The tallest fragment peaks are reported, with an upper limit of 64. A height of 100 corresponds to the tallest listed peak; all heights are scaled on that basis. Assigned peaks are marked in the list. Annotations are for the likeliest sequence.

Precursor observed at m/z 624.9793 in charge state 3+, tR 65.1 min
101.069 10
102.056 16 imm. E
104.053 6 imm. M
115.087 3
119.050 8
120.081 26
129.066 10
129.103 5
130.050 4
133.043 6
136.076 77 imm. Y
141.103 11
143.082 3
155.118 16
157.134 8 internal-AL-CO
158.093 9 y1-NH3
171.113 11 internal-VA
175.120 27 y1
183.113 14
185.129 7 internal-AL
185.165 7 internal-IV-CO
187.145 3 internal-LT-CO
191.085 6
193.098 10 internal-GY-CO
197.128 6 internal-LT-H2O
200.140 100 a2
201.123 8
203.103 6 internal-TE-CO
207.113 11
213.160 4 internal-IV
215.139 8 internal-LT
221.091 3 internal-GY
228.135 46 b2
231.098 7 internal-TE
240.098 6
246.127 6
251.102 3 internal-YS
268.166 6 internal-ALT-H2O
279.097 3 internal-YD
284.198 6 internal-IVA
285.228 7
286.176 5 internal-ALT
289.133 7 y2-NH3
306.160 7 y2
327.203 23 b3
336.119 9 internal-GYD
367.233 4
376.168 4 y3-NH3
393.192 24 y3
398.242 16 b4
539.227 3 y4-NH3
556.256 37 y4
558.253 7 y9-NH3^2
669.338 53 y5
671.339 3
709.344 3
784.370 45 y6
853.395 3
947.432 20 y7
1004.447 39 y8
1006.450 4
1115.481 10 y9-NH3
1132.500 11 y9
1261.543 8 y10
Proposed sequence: NIVALTEQGYDLYSMR
Confidence: firm, 99%
Modified residues: none
Chemical formula: C82H129N21O27S
Order not fixed by the main ion series: N1-I2, L5-T6

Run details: Sample details: material: cell pellet. Digestion enzyme: trypsin. MS instrument: Q Exactive.